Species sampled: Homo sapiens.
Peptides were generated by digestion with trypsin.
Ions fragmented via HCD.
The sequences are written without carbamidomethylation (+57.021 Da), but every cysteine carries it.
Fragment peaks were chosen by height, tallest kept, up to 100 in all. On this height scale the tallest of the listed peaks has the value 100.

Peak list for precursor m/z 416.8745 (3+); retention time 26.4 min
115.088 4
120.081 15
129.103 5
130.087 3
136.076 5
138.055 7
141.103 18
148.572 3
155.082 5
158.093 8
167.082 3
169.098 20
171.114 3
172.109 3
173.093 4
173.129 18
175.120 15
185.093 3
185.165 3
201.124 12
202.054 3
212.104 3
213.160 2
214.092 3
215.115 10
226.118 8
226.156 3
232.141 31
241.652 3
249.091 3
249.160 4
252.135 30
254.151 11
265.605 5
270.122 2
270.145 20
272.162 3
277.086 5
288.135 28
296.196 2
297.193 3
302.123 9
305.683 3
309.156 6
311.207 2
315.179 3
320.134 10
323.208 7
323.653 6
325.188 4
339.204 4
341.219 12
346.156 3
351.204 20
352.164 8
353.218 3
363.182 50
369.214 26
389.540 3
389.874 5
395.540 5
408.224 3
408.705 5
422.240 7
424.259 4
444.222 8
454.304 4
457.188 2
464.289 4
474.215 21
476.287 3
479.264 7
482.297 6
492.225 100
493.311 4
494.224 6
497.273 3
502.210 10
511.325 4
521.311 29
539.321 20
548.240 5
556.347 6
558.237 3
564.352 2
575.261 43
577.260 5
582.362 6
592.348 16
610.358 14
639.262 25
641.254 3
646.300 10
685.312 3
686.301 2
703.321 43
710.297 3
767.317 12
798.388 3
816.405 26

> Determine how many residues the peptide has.
12 amino acid residues.

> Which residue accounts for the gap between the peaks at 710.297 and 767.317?
Delta = 57.020; match: glycine (G) (residue mass 57.021).

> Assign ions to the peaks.
y(4) = 492.23 | y(3) = 363.18 | y(5)-CH4SO = 575.26 | y(7)-CH4SO = 703.32 | y(2) = 232.14 | b(3)-H2O = 252.14 | b(6)-H2O = 521.31 | y(5)-CH4SO 2+ = 288.14 | b(4) = 369.21 | y(8)-CH4SO = 816.41 | y(5) = 639.26 | y(4)-H2O = 474.22 | b(3) = 270.15 | b(4)-H2O = 351.20 | b(2) = 169.10 | b(6) = 539.32 | a(2) = 141.10 | internal TV-CO = 173.13 | b(7)-H2O = 592.35 | y(1) = 175.12 | b(7) = 610.36 | internal TV = 201.12 | a(4) = 341.22 | y(7) = 767.32 | internal ATV-H2O = 254.15 | y(5) 2+ = 320.13 | y(6)-CH4SO = 646.30 | y(2)-NH3 = 215.12 | y(1)-NH3 = 158.09 | b(5) = 482.30 | a(7) = 582.36 | internal AT-H2O = 155.08 | parent-CH4SO 3+ = 395.54 | internal M[+15.9949]E = 277.09 | a(5) = 454.30 | a(6) = 511.33 | internal AT = 173.09 | b(5)-H2O = 464.29 | y(3)-NH3 = 346.16 | internal M[+15.9949]E-CO = 249.09 | internal LG = 171.11 | internal VL-CO = 185.17 | internal ATV = 272.16 | y(6) = 710.30 | internal VL = 213.16

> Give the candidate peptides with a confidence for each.
PATVLGAM[+15.9949]EMGR
Match confidence: 0.99
Alternative assignments: none